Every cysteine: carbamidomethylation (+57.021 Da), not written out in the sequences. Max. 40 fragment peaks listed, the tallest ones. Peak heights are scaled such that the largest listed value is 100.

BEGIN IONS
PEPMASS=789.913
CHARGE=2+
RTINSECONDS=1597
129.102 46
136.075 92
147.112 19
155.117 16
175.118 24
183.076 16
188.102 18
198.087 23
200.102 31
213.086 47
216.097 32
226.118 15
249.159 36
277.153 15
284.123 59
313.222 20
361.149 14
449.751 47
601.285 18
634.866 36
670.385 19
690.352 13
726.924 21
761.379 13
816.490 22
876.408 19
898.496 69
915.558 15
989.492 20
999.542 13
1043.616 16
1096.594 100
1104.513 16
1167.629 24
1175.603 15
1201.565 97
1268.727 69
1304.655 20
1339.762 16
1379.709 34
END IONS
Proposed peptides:
- AQPDAPTPPSSELIR - good, 90%
Chemical formula: C68H111N19O24; Bonds covered: 6 of 14; Residues whose order the peaks leave open: A1-Q2, P3-D4, P8-I14
Fragment matches:
m/z 175.12: y1
m/z 183.08: b2-NH3
m/z 200.10: b2
m/z 284.12: PDA internal
m/z 449.75: y8 2+
m/z 690.35: y13 2+
m/z 898.50: y8
m/z 999.54: y9
m/z 1096.59: y10
m/z 1167.63: y11
m/z 1379.71: y13

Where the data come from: The study tests how 312 therapeutic compounds affect the metaproteomes of six ex vivo cultured human gut microbiota, looking at functional redundancy and antimicrobial resistance proteins. This deposit holds two label-free runs from the drug-screen plates. Sample details: organism: human gut metagenome; material: feces (ex vivo cultured gut microbiota). Enzyme used for proteolysis: trypsin. The instrument was Orbitrap Exploris 480, and the fragmentation method was HCD.